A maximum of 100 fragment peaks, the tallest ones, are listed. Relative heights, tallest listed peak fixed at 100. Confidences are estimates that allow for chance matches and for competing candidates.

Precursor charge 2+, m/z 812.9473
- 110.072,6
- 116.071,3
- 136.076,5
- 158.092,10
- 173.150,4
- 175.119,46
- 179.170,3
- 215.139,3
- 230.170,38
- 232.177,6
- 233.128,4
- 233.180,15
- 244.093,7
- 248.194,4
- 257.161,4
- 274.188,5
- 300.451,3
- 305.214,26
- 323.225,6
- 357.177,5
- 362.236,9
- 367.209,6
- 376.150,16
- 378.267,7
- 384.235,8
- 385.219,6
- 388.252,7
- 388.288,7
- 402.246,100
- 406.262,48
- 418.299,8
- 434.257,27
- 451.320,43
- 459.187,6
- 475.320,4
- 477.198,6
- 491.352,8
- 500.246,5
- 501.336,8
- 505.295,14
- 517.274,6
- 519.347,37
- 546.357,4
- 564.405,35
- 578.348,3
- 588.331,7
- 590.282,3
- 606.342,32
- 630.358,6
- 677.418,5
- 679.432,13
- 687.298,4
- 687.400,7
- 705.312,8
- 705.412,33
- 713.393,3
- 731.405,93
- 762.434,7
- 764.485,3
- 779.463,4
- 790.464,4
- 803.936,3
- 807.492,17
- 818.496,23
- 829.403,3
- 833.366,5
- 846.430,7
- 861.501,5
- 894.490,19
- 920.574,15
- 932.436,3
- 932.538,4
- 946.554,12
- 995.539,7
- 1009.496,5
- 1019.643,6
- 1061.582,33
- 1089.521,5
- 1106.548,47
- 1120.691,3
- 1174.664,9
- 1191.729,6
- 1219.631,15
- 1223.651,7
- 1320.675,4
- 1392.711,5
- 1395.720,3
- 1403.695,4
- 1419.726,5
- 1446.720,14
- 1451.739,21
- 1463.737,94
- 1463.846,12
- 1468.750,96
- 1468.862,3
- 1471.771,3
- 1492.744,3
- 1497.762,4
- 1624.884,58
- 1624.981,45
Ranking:
  [TMTpro]-TLPYDTLDQVR (0.99)
Chemical formula: C66[13C]7H118N16[15N]2O23
Monoisotopic mass: 1623.8793 Da
Precursor mass error: +0.5 ppm
Share of listed intensity explained: 43%
Bond coverage: 10 of 10
Organism: Homo sapiens
Peptide ends: one end was not made by the enzyme
What each peak is: y3 at 402.25 | y6 at 731.41 | prec at 1624.88 | b1 at 406.26 | y9 at 1106.55 | y1 at 175.12 | b2 at 519.35 | cleaved tag at 305.21 | b5 at 894.49 | int(PYD) at 376.15 | y10 at 1219.63 | y1-NH3 at 158.09 | int(PYDTLD) at 705.31 | a2 at 491.35 | y3-H2O at 384.24 | b2-H2O at 501.34 | a1 at 378.27 | b6 at 995.54 | b8 at 1223.65 | y7 at 846.43 | y3-NH3 at 385.22 | y4 at 517.27 | int(PYDT) at 477.20 | y5 at 630.36 | y2 at 274.19 | y4-NH3 at 500.25 | y9-NH3 at 1089.52 | int(LDQ) at 357.18 | y8 at 1009.50 | immonium Y at 136.08 | y2-NH3 at 257.16 | b4 at 779.46 | y7-NH3 at 829.40 | int(PYDTL) at 590.28 | y6-H2O at 713.39 | prec-H2O 2+ at 803.94

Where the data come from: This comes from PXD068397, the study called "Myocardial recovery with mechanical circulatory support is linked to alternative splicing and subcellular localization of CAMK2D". Taxon: Homo sapiens. Proteins were proteolysed with trypsin. Which instrument? Q Exactive HF-X. Fragments with a clear isotope pattern were recalculated as singly charged ions.